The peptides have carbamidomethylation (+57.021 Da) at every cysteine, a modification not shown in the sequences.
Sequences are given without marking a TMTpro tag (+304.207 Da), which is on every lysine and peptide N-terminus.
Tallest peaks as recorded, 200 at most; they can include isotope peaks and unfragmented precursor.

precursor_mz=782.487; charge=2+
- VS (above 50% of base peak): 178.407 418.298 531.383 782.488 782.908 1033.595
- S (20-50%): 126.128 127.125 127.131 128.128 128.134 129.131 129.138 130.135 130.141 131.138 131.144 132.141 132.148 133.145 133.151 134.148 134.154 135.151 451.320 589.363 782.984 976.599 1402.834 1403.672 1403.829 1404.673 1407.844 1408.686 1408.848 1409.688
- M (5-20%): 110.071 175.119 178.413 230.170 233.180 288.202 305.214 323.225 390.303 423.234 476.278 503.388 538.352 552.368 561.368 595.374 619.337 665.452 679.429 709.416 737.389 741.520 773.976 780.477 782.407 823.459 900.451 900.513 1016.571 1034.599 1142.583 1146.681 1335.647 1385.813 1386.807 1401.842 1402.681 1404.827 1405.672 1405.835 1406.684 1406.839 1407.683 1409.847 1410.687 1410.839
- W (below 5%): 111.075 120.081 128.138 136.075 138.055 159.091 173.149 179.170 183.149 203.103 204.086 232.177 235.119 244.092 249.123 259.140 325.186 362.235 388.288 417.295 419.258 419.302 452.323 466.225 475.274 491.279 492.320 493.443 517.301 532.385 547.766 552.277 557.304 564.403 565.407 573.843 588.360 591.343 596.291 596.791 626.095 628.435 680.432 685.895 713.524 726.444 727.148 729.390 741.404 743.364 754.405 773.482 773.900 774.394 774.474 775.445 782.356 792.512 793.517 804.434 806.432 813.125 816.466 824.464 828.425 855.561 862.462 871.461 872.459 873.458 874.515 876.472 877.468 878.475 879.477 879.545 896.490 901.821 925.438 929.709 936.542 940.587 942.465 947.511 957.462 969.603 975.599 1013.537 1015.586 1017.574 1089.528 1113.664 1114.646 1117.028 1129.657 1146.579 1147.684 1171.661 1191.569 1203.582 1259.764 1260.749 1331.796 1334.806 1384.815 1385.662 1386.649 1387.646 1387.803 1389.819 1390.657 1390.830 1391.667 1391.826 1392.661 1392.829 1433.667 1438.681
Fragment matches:
ion	m/z
y1	451.320
y2	538.352
y3	595.374
y4	709.416
y5	823.459
y6	936.542
y7	1033.595
y7++	517.301
y8	1146.681
y8++	573.843
b1	418.298
b2	531.383
b3	628.435
b4	741.520
b5	855.561
b6	969.603
b8	1113.664
y5-NH3	806.432
y7-H2O	1015.586
y7-NH3	1016.571
y8-NH3	1129.657
a1	390.303
a2	503.388
a4	713.524
prec-H2O++	773.482
prec-NH3++	773.976
prec++	782.488
internal PIN	325.186
cleaved tag	305.214
reporter ion	126.128
reporter ion	127.125
reporter ion	127.131
reporter ion	128.128
reporter ion	128.134
reporter ion	128.138
reporter ion	129.131
reporter ion	129.138
reporter ion	130.135
reporter ion	130.141
reporter ion	131.138
reporter ion	131.144
reporter ion	132.141
reporter ion	132.148
reporter ion	133.145
reporter ion	133.151
reporter ion	134.148
reporter ion	134.154
reporter ion	135.151
b1 iso1	419.302
y1 iso1	452.323
b2 iso1	532.385
prec-NH3++ iso1	774.474
prec++ iso1	782.984
y5 iso1	824.464
y7-NH3 iso1	1017.574
y7 iso1	1034.599
y8 iso1	1147.684
Call: LLPINNGSK (99%)
Molecular formula: C58[13C]14H124N14[15N]4O19 | Bond coverage: 8 of 8 | Protein's organism: Homo sapiens | Stretches of unproven order: none

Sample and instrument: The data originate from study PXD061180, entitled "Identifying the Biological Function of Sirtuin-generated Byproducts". The sample material stems from Homo sapiens. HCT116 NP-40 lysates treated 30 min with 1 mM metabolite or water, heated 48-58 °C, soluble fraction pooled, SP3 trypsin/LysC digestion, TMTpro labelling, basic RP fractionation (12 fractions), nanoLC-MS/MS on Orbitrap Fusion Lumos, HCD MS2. Conditions of this sample: strain: HCT116; material: cell lysate; extract: soluble fraction after 48-58 °C heat gradient; multiplexed treatments: water control, O-acetyl-ADP-ribose, ADP-ribose, nicotinamide, NAD, AMP (1 mM each). The protein sample was treated with trypsin for digestion. Tandem mass spectra were obtained on Orbitrap Fusion Lumos by means of HCD fragmentation.